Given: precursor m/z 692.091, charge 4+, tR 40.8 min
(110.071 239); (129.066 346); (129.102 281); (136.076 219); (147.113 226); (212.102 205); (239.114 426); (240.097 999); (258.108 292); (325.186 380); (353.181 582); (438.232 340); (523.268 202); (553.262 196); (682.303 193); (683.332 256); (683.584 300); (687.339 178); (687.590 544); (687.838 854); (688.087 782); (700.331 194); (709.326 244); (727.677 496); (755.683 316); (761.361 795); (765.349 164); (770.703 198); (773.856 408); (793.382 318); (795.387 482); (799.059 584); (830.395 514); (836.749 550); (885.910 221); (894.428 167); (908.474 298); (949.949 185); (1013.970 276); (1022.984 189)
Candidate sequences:
  Q(deam)QILTHQQQLEEQDHLLEDYQK | 55%
  QQILTHQ(deam)QQLEEQDHLLEDYQK | 15%
  QQILTHQQ(deam)QLEEQDHLLEDYQK | 15%
  QQ(deam)ILTHQQQLEEQDHLLEDYQK | 5%
The fragments leave the site open.
Protein's organism: Homo sapiens | Neutral mass: 2764.335 Da
Labelled peaks (first sequence): 110.071 [Imm-H] | 129.102 [y1-H2O] | 136.076 [Imm-Y] | 147.113 [y1] | 239.114 [internal TH] | 240.097 [b2-H2O] | 258.108 [b2] | 353.181 [b3-H2O] | 438.232 [y3] | 523.268 [y8(2+)] | 553.262 [y4] | 682.303 [y5] | 687.590 [precursor-H2O(4+)] | 687.838 [precursor-NH3(4+)] | 688.087 [precursor-NH3(4+) iso1] | 700.331 [y11-H2O(2+)] | 709.326 [y11(2+)] | 727.677 [y17(3+)] | 761.361 [y18(3+)] | 765.349 [y12-NH3(2+)] | 773.856 [y12(2+)] | 795.387 [y6] | 799.059 [y19(3+)] | 830.395 [y13(2+)] | 836.749 [y20(3+)] | 885.910 [y14-NH3(2+)] | 894.428 [y14(2+)] | 908.474 [y7] | 949.949 [y15-NH3(2+)] | 1013.970 [y16-NH3(2+)]

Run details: The sample originates from Homo sapiens. Digestion protease: trypsin. Method used for fragmentation: HCD.